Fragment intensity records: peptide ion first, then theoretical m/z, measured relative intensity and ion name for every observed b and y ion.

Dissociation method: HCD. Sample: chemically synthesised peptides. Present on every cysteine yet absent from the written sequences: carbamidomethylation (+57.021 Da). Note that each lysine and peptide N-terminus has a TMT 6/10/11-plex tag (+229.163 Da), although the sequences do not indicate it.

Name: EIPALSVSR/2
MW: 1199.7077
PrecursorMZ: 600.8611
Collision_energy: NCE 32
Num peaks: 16
175.119 24 y1
262.151 3 y2
359.213 51 b1
361.219 2 y3
448.251 3 y4
472.297 57 b2
561.336 4 y5
569.350 2 b3
632.373 4 y6
640.387 28 b4
729.425 100 y7
753.471 22 b5
840.503 32 b6
842.509 38 y8
939.571 14 b7
1026.603 18 b8

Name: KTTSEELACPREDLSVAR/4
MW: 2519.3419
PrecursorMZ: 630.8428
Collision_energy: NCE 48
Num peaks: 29
175.119 100 y1
246.156 12 y2
273.174 1 y5²⁺
294.218 9 b1²⁺
344.742 7 b2²⁺
345.224 5 y3
395.265 8 b3²⁺
432.257 11 y4
438.781 10 b4²⁺
503.303 40 b5²⁺
521.786 4 y9²⁺
545.341 50 y5
567.824 65 b6²⁺
587.428 5 b1
624.366 19 b7²⁺
637.320 2 y11²⁺
659.344 13 b13³⁺
659.885 7 b8²⁺
660.367 16 y6
693.862 4 y12²⁺
758.383 2 y13²⁺
789.410 10 y7
822.904 1 y14²⁺
866.420 2 y15²⁺
967.468 2 y17²⁺
988.512 2 b13²⁺
1005.598 2 b5
1134.641 6 b6
1247.725 1 b7

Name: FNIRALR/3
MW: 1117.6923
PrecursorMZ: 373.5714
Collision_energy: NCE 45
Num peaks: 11
175.119 100 y1
258.174 1 y4²⁺
288.203 15 y2
314.716 3 y5²⁺
359.240 42 y3
371.738 4 y6²⁺
377.239 63 b1
380.737 10 b4²⁺
491.282 54 b2
604.366 10 b3
760.467 1 b4

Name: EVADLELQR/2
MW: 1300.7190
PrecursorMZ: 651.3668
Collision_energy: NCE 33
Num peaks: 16
175.119 36 y1
303.178 3 y2
359.213 30 b1
416.262 30 y3
458.281 15 b2
529.318 9 b3
545.304 2 y4
644.345 100 b4
658.388 83 y5
757.429 17 b5
773.415 6 y6
844.452 15 y7
886.472 52 b6
943.521 21 y8
999.556 17 b7
1127.615 11 b8

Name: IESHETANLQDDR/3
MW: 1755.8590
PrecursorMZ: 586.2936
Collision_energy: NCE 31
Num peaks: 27
175.119 29 y1
290.146 61 y2
343.254 2 b1
348.698 79 b4²⁺
405.173 13 y3
413.219 100 b5²⁺
463.743 65 b6²⁺
472.297 19 b2
499.261 28 b7²⁺
533.231 29 y4
556.283 55 b8²⁺
559.329 45 b3
599.776 4 y10²⁺
612.825 22 b9²⁺
643.292 8 y11²⁺
646.315 28 y5
676.854 3 b10²⁺
696.388 27 b4
734.367 23 b11²⁺
760.358 47 y6
791.881 7 b12²⁺
825.430 7 b5
831.396 48 y7
926.478 2 b6
932.443 79 y8
1061.486 33 y9
1111.558 2 b8

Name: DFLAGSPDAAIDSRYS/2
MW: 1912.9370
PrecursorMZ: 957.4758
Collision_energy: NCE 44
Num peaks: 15
269.113 12 y2
345.197 100 b1
425.214 17 y3
492.266 57 b2
512.246 68 y4
605.350 35 b3
627.273 5 y5
676.387 20 b4
733.408 18 b5
811.394 2 y7
820.440 17 b6
882.432 16 y8
1032.520 9 b8
1174.594 3 b10
1309.602 3 y13

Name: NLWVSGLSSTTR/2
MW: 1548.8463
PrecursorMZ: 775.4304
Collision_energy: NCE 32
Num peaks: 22
175.119 45 y1
276.167 8 y2
344.213 100 b1
377.214 5 y3
457.297 96 b2
464.246 6 y4
551.278 12 y5
643.377 74 b3
664.362 5 y6
721.384 23 y7
742.445 60 b4
808.416 81 y8
829.477 22 b5
886.498 31 b6
907.484 74 y9
999.582 26 b7
1086.615 18 b8
1093.564 95 y10
1173.646 8 b9
1206.648 45 y11
1274.694 6 b10
1375.742 14 b11

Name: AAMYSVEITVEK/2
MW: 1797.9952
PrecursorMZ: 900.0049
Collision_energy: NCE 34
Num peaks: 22
301.207 65 b1
372.244 84 b2
376.276 91 y1
503.285 100 b3
505.318 63 y2
604.387 36 y3
666.348 64 b4
705.434 70 y4
753.380 61 b5
818.518 48 y5
852.449 40 b6
947.561 50 y6
981.491 79 b7
1046.630 23 y7
1094.575 49 b8
1133.661 47 y8
1195.623 23 b9
1294.691 8 b10
1296.725 33 y9
1423.734 15 b11
1427.765 23 y10
1498.802 15 y11

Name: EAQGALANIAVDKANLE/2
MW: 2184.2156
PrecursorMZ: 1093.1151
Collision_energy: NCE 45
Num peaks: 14
359.213 100 b1
430.250 50 b2
558.308 43 b3
615.330 53 b4
658.375 35 y10²⁺
686.367 57 b5
799.451 24 b6
803.482 9 y5
870.488 16 b7
918.509 2 y6
984.531 19 b8
1088.615 1 y8
1097.615 4 b9
1168.652 2 b10

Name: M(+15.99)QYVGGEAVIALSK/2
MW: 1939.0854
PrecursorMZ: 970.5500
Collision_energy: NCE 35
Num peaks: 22
376.276 77 y1
377.206 32 b1
463.308 100 y2
505.264 23 b2
647.429 90 y4
668.328 35 b3
767.396 37 b4
824.417 11 b5
859.581 28 y6
881.439 5 b6
930.619 35 y7
1010.481 17 b7
1059.661 13 y8
1081.519 15 b8
1173.704 91 y10
1180.587 23 b9
1272.772 35 y11
1293.671 14 b10
1364.708 6 b11
1435.836 21 y12
1477.792 6 b12
1563.894 8 y13

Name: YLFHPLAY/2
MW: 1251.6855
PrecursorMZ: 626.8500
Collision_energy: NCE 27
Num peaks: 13
182.081 1 y1
253.118 3 y2
366.202 2 y3
393.234 2 b1
395.726 45 b4²⁺
444.252 18 b5²⁺
463.255 43 y4
500.795 74 b6²⁺
506.318 4 b2
536.313 87 b7²⁺
600.314 2 y5
653.386 32 b3
790.445 100 b4

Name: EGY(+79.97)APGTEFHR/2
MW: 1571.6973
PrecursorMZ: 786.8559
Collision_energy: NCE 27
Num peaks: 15
175.119 100 y1
312.178 26 y2
359.213 53 b1
416.234 11 b2
459.246 54 y3
588.289 13 y4
659.264 18 b3
689.337 16 y5
730.301 58 b4
746.358 27 y6
843.411 55 y7
1114.466 34 b8
1214.499 40 y10
1261.534 15 b9
1398.593 48 b10

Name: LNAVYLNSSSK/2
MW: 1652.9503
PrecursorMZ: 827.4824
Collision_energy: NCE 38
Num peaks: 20
343.254 52 b1
376.276 33 y1
457.297 74 b2
463.308 28 y2
528.334 100 b3
550.340 26 y3
627.403 84 b4
637.372 33 y4
751.415 41 y5
790.466 55 b5
864.499 31 y6
903.550 17 b6
1017.593 11 b7
1027.562 35 y7
1104.625 4 b8
1126.631 10 y8
1191.657 2 b9
1197.668 5 y9
1278.689 4 b10
1311.711 9 y10

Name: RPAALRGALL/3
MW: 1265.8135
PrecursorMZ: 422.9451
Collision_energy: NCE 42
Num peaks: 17
132.102 100 y1
193.639 56 b1²⁺
245.186 18 y2
277.684 9 b3²⁺
313.203 35 b4²⁺
369.745 47 b5²⁺
386.271 24 b1
476.306 15 b7²⁺
511.825 9 b8²⁺
529.346 26 y5
554.361 21 b3
625.398 15 b4
642.430 12 y6
713.467 18 y7
738.482 12 b5
784.504 15 y8
881.557 35 y9